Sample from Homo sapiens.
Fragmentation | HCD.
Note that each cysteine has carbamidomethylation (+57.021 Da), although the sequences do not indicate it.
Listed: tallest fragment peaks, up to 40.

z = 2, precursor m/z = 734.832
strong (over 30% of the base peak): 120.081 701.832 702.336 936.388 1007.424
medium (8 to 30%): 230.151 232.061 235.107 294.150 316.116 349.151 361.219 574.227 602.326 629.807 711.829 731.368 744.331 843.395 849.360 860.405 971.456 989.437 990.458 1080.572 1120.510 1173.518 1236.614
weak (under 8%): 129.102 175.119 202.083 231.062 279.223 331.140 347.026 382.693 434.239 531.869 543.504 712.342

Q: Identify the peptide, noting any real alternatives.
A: {"FSNLASDEQ[+0.9840]DSVR": 0.99}

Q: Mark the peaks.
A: 936.39 y8, 1007.42 y9, 120.08 immonium F, 349.15 b3, 849.36 y7, 361.22 y3, 235.11 b2, 1120.51 y10, 202.08 SN internal, 331.14 b3-H2O, 175.12 y1

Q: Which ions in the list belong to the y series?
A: y1, y3, y7, y8, y9 and y10.